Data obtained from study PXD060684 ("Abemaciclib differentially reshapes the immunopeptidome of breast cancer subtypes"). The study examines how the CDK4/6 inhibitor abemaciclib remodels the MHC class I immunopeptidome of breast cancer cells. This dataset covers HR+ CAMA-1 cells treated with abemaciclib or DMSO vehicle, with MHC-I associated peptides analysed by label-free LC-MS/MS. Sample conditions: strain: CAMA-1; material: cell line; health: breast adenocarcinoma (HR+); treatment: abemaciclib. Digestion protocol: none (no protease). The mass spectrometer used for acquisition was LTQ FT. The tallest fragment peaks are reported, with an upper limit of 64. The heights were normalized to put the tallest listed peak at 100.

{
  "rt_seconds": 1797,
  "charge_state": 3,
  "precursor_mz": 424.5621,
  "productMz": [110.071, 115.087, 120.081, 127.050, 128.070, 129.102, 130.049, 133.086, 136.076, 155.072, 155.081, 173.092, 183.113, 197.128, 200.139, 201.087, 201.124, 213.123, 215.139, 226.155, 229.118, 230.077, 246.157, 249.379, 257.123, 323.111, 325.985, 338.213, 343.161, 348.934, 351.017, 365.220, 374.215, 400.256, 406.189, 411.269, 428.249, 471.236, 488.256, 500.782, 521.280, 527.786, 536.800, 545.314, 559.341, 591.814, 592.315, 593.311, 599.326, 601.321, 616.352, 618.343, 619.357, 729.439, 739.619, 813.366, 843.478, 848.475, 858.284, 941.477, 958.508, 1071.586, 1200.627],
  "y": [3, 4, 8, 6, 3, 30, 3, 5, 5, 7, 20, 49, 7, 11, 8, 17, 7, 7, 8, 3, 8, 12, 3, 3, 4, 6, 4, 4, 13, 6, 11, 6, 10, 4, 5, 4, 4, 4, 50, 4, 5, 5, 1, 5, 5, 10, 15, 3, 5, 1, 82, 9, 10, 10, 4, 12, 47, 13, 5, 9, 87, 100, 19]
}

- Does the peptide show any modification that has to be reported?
  Nope.

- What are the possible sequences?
  1. AEIDNIKNQRA (prob. 99%)

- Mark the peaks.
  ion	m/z
y2	246.157
y3	374.215
y4	488.256
y5	616.352
y6	729.439
y6(2+)	365.220
y7	843.478
y8	958.508
y9	1071.586
y10	1200.627
b2	201.087
b10(2+)	591.814
y4-17	471.236
y5-17	599.326
y8-17	941.477
y9-17(2+)	527.786
y10-17(2+)	592.315
a2	173.092
internal ID-28	201.124
internal ID	229.118
internal DN	230.077
internal IDN	343.161

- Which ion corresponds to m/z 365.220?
  The ion y6(2+) accounts for m/z 365.220: the last 6 residues (IKNQRA), charge 2+.

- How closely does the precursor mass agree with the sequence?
  The mass error is +1.2 ppm, as the calculated m/z is 424.5616.

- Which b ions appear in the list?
  b2 and b10.